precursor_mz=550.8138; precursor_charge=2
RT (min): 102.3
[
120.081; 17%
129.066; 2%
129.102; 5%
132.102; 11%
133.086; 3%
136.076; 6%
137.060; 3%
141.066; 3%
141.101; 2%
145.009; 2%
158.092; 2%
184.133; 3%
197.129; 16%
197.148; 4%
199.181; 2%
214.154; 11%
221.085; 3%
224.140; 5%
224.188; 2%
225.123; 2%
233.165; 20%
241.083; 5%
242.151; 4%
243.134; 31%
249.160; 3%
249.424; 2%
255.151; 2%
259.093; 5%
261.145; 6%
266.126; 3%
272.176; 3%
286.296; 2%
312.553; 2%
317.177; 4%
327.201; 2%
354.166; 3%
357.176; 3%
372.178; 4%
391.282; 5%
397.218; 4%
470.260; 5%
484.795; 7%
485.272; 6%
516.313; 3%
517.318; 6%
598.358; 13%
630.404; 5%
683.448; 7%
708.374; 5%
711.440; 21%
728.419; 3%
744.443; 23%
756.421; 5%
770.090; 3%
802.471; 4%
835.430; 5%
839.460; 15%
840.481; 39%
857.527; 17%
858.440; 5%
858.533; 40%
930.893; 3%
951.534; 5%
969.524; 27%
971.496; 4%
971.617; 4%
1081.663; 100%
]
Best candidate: ELNKLLEEI, 95%
PTMs: none | Calculated mass: 1099.6125 Da | Error: +0.5 ppm | Matched intensity: 32% | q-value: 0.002 | Source protein: NACHT, LRR and PYD domains-containing protein 2 (NLRP2, Q9NX02) | Organism: Homo sapiens | Order taken from the database: E1-L2
Peak annotations:
- 132.102: y1
- 225.123: b2-H2O
- 243.134: b2
- 261.145: y2
- 357.176: b3
- 372.178: y3-H2O
- 485.272: b4
- 598.358: b5
- 683.448: a6
- 711.440: b6
- 744.443: y6
- 840.481: b7
- 969.524: b8

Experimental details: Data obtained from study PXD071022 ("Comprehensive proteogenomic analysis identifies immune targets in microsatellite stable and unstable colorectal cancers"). The specimen is from Homo sapiens. Conditions of this sample: material: primary tumor tissue (colon); clinical group: colorectal adenocarcinoma; extract: HLA class I peptides (W6/32 immunoprecipitation). Was there a digestion step? No, the peptides were measured without protease treatment. Instrument for these spectra: Orbitrap Ascend.